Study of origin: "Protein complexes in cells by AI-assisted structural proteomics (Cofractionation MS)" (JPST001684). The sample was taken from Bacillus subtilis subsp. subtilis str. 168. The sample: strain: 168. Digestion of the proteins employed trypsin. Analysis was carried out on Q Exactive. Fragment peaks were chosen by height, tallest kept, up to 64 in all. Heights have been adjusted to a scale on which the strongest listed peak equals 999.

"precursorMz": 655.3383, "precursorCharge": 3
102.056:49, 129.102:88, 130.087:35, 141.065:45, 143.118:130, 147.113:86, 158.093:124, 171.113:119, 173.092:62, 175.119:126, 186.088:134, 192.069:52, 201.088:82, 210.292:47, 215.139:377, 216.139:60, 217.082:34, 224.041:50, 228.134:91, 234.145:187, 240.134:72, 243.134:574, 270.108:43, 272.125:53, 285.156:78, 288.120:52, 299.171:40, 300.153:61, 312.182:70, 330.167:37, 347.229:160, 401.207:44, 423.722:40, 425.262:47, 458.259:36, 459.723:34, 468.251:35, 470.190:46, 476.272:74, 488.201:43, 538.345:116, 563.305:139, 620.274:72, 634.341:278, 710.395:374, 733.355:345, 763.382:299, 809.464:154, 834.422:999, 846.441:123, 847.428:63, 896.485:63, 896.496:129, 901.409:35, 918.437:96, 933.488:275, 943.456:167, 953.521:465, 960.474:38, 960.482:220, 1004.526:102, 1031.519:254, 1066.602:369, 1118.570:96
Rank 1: M[+15.9949]NKTELINAVAEASELSK
ID confidence: confident
Competing matches: none
Modifications: oxidation on M1
Mass error: -0.1 ppm
Intensity explained: 71%
Bond coverage: 13 of 17
Neutral mass: 1962.993 Da
Matched peaks: 102.056 = imm(E), 129.102 = y1-H2O+, 130.087 = y1-NH3+, 143.118 = internal AV-CO, 147.113 = y1+, 158.093 = internal NA-CO, 171.113 = internal AV, 173.092 = internal AE-CO, 186.088 = internal NA, 201.088 = internal AE, 215.139 = internal EL-CO, 217.082 = internal SE, 228.134 = internal IN, 234.145 = y2+, 243.134 = internal EL, 270.108 = internal EAS-H2O, 272.125 = internal AEA, 285.156 = internal NAV, 288.120 = internal EAS, 299.171 = internal INA, 300.153 = internal VAE, 330.167 = internal SEL, 347.229 = y3+, 423.722 = b7++, 458.259 = y4-H2O+, 476.272 = y4+, 563.305 = y5+, 620.274 = b5+, 634.341 = y6+, 733.355 = b6+, 763.382 = y7+, 834.422 = y8+, 846.441 = b7+, 896.485 = b8-CH4SO+, 933.488 = y9+, 943.456 = b8-NH3+, 960.482 = b8+, 1004.526 = y10+, 1031.519 = b9+, 1118.570 = y11+